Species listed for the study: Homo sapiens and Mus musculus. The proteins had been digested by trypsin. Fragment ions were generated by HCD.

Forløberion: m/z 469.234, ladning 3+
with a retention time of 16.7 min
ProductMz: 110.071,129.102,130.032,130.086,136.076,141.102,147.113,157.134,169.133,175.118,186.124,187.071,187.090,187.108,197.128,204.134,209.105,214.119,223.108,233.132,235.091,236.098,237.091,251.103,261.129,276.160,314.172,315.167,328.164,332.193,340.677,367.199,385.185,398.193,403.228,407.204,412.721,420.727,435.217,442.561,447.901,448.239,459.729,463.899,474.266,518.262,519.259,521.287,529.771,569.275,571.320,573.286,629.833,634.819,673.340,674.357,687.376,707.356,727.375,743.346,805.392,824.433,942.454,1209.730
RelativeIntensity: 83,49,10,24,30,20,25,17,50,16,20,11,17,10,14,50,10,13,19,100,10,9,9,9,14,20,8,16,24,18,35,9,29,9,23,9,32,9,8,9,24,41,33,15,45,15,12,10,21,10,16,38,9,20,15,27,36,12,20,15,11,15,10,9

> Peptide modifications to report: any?
Yes. What should be reported: oxidation on M1.

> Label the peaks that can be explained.
147.113 y1 +K, 204.134 y2 +G, 332.193 y3 +Q, 403.228 y4 +A, 474.266 y5 +A, 687.376 y7 +NV, 824.433 y8 +H, 412.721 y8^2, 448.239 y9^2 +A, 529.771 y10^2 +Y, 573.286 y11^2 +S, 629.833 y12^2 +I, 261.129 b2 +M[Oxidation]I, 129.102 y1-H2O, 130.086 y1-NH3, 186.124 y2-H2O, 187.108 y2-NH3, 315.167 y3-NH3, 197.128 b2-CH4SO, 518.262 b5-CH4SO, 233.132 a2, 447.901 precursor-CH4SO^3, 209.105 internal AH, 214.119 internal NV, 223.108 internal SY-CO, 251.103 internal SY, 110.071 Imm-H, 136.076 Imm-Y

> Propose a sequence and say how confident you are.
M[Oxidation]ISYAHNVAAQGK
Posterior probability: 99%
Also possible: nothing close